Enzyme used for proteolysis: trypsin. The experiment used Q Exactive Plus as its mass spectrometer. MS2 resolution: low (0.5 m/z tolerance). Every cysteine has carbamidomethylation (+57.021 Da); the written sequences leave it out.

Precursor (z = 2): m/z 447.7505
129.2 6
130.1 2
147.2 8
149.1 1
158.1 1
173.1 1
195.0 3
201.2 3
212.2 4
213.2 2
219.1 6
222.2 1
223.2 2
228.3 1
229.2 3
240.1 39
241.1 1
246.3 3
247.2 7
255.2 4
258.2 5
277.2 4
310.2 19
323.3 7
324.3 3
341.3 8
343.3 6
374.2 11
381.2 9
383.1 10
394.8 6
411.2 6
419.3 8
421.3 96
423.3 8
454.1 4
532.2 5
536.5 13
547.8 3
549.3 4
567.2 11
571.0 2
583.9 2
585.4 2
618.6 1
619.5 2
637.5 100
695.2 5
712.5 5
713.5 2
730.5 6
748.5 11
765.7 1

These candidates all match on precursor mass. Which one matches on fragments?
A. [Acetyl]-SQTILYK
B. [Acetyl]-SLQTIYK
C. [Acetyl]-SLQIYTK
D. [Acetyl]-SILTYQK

Option A: [Acetyl]-SQTILYK. Matches among the b and y ions: 11 for A, 8 for B, 6 for C and 5 for D.

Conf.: fairly confident
Matched peaks: 147.2 y1+ +K, 310.2 y2+ +Y, 423.3 y3+ +L, 536.5 y4+ +I, 637.5 y5+ +T, 383.1 y6++ +Q, 258.2 b2+ +[Acetyl]-SQ, 585.4 b5+ +TIL, 748.5 b6+ +Y, 129.2 y1-H2O+, 374.2 y6-H2O++, 240.1 b2-H2O+, 341.3 b3-H2O+, 730.5 b6-H2O+